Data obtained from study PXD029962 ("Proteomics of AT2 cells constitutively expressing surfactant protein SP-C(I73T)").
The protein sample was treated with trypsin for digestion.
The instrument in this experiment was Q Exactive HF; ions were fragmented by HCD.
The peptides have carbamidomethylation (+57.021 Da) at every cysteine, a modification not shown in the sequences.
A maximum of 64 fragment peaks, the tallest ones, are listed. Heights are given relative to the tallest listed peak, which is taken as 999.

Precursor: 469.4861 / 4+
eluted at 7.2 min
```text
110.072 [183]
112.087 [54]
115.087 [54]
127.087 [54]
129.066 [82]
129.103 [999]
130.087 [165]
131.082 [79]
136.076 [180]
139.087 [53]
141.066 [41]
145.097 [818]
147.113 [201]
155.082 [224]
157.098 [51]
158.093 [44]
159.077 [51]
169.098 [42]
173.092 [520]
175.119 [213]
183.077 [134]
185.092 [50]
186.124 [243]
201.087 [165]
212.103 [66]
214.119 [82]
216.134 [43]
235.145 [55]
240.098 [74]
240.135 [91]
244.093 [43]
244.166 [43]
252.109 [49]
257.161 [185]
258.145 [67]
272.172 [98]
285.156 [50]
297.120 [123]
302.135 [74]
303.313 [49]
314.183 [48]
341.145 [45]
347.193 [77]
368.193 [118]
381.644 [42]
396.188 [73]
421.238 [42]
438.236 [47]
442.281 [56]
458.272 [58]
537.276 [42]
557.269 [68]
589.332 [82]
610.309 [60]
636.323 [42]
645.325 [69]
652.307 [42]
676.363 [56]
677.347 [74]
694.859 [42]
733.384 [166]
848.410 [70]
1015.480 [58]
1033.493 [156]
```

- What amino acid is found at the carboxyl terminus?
  Lysine [K].

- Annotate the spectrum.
  y1 +K 147.113, y3 +AE 347.193, y6 +GGK 589.332, y7 +S 676.363, y8 +G 733.384, y9 +D 848.410, y11 +GQ 1033.493, y14(2+) +AGK 645.325, y15(2+) +V 694.859, b2 +TA 173.092, b3 +E 302.135, y1-H2O 129.103, y1-NH3 130.087, y2-H2O 258.145, y11-H2O 1015.480, y14-H2O(2+) 636.323, b2-H2O 155.082, a2 145.097, internal-GGV 214.119, internal-AGK 257.161, internal-AGGV 285.156, internal-KGQ 314.183

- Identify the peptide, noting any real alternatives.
  TAEAGGVAGKGQDGSGGKAEK (confidence 0.99)

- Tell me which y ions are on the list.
  y1, y3, y6, y7, y8, y9, y11, y14 and y15.

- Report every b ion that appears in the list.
  b2 and b3.

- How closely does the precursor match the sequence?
  Calc. m/z 469.4855, error +1.2 ppm.